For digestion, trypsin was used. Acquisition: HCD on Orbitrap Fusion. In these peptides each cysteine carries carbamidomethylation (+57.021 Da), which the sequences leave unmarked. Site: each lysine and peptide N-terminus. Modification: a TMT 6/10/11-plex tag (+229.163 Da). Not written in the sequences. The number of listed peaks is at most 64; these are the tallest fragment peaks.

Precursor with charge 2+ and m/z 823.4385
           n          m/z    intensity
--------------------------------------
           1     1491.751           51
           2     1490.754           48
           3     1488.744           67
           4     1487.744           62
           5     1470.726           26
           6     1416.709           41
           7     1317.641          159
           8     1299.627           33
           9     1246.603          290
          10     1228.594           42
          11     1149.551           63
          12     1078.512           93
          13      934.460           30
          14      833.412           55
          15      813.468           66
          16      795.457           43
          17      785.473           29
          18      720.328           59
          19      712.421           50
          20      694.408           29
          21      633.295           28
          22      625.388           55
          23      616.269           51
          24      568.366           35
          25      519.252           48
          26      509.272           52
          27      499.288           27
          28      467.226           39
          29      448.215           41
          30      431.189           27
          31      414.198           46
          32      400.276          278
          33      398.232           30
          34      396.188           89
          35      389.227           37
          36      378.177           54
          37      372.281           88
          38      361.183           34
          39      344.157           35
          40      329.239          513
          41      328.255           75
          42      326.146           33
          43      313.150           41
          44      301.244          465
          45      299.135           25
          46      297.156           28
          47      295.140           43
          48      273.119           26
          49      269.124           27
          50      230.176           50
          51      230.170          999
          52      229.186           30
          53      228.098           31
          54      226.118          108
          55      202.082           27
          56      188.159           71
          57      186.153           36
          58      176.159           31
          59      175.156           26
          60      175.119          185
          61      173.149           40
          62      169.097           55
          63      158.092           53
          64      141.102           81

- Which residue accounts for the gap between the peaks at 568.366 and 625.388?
  Observed difference: 57.022. Matching residue: glycine (G). Residue mass: 57.021.

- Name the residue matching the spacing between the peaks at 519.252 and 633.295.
  They sit 114.043 apart, and that matches asparagine (N) (residue mass 114.043).

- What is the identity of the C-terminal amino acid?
  Arginine, written R.

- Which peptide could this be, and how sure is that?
  1. VAPAGSTISNASGER [secure]

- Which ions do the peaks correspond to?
  141.10 [internal-AP-CO], 158.09 [y1-NH3], 169.10 [internal-AP], 175.12 [y1], 202.08 [internal-SN], 226.12 [internal-PAG], 230.17 [whole tag], 273.12 [internal-SNA], 297.16 [internal-APAG], 301.24 [a1], 313.15 [internal-PAGS], 329.24 [b1], 344.16 [y3-NH3], 361.18 [y3], 372.28 [a2], 400.28 [b2], 414.20 [internal-PAGST], 431.19 [y4-NH3], 448.22 [y4], 519.25 [y5], 568.37 [b4], 616.27 [y6-NH3], 625.39 [b5], 633.30 [y6], 694.41 [b6-H2O], 712.42 [b6], 720.33 [y7], 785.47 [a7], 795.46 [b7-H2O], 813.47 [b7], 833.41 [y8], 934.46 [y9], 1078.51 [y11], 1149.55 [y12], 1228.59 [y13-H2O], 1246.60 [y13], 1299.63 [y14-H2O], 1317.64 [y14]